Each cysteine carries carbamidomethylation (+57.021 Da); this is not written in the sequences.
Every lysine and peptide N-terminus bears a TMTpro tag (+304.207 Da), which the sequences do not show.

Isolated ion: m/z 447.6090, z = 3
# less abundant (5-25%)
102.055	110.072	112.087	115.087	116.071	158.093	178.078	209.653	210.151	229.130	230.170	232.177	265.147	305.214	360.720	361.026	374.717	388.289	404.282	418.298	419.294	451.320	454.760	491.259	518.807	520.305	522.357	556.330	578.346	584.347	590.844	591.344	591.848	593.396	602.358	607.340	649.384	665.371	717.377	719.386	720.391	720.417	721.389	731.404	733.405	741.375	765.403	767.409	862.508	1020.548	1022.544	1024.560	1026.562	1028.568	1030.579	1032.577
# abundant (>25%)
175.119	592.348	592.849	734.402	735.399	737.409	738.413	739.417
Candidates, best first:
#1 RGTEAAK	90%
Mods: only the fixed ones
Elemental formula: C45[13C]14H103N13[15N]4O17
Theoretical neutral mass: 1339.8069 Da
Bonds covered: 3 of 6
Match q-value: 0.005
Stretches of unproven order: R1-E4
Labelled peaks: 451.320 y1, 522.357 y2, 593.396 y3, 374.717 b4(2+), 862.508 y6-H2O, 602.358 b3-NH3, 731.404 b4-NH3, 102.055 imm. E, 112.087 imm. R-NH3, 305.214 cleaved tag

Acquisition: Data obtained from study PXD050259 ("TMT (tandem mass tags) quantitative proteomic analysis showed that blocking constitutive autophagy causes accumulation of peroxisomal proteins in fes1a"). The sample comes from Arabidopsis thaliana. Conditions of this sample: material: seedlings; medium: MS solid medium. Protease used: trypsin. The measurements used Q Exactive HF as the mass spectrometer and HCD for fragmentation.